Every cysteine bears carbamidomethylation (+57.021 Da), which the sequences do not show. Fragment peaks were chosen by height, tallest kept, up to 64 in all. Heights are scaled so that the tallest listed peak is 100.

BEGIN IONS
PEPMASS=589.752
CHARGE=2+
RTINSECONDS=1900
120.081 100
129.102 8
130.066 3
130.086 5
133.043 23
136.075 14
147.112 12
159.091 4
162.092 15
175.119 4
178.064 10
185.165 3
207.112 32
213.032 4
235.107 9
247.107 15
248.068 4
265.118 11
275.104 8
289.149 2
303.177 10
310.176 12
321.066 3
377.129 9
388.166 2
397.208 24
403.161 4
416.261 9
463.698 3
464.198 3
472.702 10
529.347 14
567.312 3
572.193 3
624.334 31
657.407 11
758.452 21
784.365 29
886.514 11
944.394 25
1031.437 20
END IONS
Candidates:
1) FSCCGGISYK: 99%
Mods: only the fixed ones
Formula: C50H75N13O16S2
Calculated monoisotopic mass: 1177.4896 Da
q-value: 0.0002
Residues the ladder does not order: F1-S2, G6-I7
Labelled peaks: 120.081: F immonium, 129.102: y1-H2O, 130.086: y1-NH3, 133.043: C(cam) immonium, 136.075: Y immonium, 147.112: y1, 207.112: a2, 235.107: b2, 248.068: int. SC, 310.176: y2, 321.066: int. CC, 377.129: b3-H2O, 388.166: int. CGGI, 397.208: y3, 463.698: y8-H2O^2+, 464.198: y8-H2O^2+ isotope, 472.702: y8^2+, 567.312: y5, 624.334: y6, 784.365: y7, 944.394: y8

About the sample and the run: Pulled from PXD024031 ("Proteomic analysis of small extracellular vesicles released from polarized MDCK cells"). Taxon: Canis lupus familiaris. Recorded for this sample: strain: MDCK; material: small extracellular vesicles (100,000 g pellet) from conditioned medium; medium: culture medium without fetal bovine serum. Digest: trypsin. These spectra were measured on Q Exactive.